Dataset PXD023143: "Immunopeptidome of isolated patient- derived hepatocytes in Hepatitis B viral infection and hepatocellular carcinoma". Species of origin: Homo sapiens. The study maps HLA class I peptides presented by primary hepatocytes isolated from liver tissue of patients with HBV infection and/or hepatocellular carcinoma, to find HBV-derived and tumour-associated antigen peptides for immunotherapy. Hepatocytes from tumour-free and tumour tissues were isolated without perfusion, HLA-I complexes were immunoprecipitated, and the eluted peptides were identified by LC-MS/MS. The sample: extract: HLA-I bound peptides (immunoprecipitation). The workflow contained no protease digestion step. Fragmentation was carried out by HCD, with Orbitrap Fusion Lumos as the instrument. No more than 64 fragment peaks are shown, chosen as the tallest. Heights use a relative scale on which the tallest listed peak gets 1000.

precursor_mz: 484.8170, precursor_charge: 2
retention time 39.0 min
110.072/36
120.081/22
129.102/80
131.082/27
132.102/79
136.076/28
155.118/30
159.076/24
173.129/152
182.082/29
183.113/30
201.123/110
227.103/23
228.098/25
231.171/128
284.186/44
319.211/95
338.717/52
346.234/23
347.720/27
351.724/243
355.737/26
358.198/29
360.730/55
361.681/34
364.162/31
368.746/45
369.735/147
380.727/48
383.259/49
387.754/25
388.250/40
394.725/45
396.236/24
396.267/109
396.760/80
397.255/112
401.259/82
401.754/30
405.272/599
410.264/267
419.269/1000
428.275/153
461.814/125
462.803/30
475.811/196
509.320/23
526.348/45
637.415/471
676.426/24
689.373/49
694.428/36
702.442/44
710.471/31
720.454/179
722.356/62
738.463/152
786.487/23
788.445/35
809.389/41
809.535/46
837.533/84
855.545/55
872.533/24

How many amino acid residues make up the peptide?
8 amino acid residues.

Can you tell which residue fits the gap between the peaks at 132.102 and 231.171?
Measured gap 99.069 versus residue mass 99.068: a match to valine (V).

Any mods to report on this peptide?
Yes - cyclisation to pyroglutamate on the N-terminus.

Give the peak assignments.
y1 = 132.102 | internal TV-28 = 173.129 | internal TV-18 = 183.113 | internal TV = 201.123 | y2 = 231.171 | b5^2 = 319.211 | b6-18^2 = 360.730 | b6^2 = 369.735 | b3 = 396.236 | b7-18^2 = 410.264 | b7^2 = 419.269 | precursor-18^2 = 475.811 | b4 = 509.320 | b5 = 637.415 | a6 = 710.471 | b6-18 = 720.454 | b6 = 738.463 | a7 = 809.535 | b7 = 837.533

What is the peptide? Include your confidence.
[Gln->pyro-Glu]-QKRLKTVL
ID confidence: very strong

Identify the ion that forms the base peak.
Ion b7^2 is the peak at m/z 419.269: the first 7 residues (QKRLKTV), charge 2+.

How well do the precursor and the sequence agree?
The calculated m/z is 484.8162, so the error is +1.6 ppm.

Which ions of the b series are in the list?
b3, b4, b5, b6 and b7.